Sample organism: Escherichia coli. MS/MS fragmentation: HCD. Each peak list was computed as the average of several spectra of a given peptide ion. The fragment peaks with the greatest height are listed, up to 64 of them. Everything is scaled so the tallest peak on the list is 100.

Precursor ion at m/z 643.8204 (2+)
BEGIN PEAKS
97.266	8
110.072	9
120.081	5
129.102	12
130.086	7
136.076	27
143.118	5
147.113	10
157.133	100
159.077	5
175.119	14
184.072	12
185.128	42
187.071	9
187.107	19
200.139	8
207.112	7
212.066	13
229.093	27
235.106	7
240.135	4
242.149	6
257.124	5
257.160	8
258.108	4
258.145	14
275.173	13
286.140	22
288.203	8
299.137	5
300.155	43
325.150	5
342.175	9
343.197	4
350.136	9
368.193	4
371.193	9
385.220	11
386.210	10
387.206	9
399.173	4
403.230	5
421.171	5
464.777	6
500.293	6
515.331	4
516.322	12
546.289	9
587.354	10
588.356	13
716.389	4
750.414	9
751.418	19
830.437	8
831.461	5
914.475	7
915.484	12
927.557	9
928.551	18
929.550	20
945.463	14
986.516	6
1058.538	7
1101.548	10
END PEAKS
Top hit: NNLDNAVEQ[+0.9840]LR (0.99)
Chemical formula: C52H87N17O21
Backbone bonds with an ion: 7 of 10
Residues the ladder does not order: A6-V7, E8-Q9
Fragment ions:
175.12  y1
212.07  b2-NH3
229.09  b2
288.20  y2
325.15  b3-NH3
342.18  b3
546.29  y4
716.39  y6
830.44  y7
945.46  y8
1058.54  y9